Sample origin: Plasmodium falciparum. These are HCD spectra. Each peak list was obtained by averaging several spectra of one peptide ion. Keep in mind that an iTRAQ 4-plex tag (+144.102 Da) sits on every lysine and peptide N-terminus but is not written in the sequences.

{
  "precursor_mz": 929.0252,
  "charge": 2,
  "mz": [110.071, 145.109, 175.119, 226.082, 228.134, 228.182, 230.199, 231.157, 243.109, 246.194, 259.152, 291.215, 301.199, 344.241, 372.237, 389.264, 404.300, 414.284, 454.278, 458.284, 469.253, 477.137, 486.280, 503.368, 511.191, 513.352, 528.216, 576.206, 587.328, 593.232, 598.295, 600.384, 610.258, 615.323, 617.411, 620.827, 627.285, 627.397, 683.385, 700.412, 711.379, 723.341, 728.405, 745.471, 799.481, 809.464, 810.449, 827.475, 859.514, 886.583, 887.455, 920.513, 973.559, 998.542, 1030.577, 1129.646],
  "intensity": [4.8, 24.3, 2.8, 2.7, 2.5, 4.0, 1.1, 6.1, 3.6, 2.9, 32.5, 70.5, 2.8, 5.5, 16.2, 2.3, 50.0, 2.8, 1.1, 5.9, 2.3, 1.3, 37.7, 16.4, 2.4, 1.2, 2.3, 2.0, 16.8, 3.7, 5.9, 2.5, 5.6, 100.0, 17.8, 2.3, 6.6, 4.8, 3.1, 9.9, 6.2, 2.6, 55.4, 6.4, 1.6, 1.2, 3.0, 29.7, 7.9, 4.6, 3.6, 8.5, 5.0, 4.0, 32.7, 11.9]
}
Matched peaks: 291.215 y1 +K | 404.300 y2 +I | 503.368 y3 +V | 617.411 y4 +N | 745.471 y5 +Q | 859.514 y6 +N | 973.559 y7 +N | 1030.577 y8 +G | 1129.646 y9 +V | 259.152 b1 +N | 372.237 b2 +L | 486.280 b3 +N | 615.323 b4 +E | 728.405 b5 +L | 827.475 b6 +V | 998.542 b8 +GN | 600.384 y4-NH3 | 469.253 b3-NH3 | 598.295 b4-NH3 | 711.379 b5-NH3 | 809.464 b6-H2O | 810.449 b6-NH3 | 231.157 a1 | 344.241 a2 | 458.284 a3 | 587.328 a4 | 700.412 a5 | 799.481 a6 | 920.513 p-NH3^2 | 228.134 internal LN | 243.109 internal NQ | 145.109 intact tag
ID: NLNELVGNNQNVIK
Confidence in the match: 0.99
Formula: C74[13C]6H137N23[15N]2O25
Calculated monoisotopic mass: 1856.0359 Da
Bonds covered: 13 of 13